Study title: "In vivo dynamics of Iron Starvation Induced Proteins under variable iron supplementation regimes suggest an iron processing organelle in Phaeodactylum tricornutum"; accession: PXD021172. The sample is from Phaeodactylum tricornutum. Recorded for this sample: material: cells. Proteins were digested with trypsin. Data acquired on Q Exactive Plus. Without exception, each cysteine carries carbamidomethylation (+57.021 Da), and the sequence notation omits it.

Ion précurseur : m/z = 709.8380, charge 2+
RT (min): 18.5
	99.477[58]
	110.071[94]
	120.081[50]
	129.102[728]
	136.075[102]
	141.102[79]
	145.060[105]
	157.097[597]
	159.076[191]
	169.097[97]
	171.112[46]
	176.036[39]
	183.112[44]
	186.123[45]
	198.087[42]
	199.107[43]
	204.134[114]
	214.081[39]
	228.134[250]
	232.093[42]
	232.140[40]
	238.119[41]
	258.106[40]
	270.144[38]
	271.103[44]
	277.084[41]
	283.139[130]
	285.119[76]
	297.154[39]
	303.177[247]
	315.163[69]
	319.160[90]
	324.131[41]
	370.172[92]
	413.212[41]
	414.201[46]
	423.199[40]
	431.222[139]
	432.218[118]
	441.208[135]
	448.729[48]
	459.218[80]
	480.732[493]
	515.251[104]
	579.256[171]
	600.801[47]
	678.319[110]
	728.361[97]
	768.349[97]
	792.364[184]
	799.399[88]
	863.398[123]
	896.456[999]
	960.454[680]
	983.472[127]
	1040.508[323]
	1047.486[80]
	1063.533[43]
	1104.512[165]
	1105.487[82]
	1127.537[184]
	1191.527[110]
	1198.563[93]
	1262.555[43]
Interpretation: not identified
Precursor neutral mass: 1417.661 Da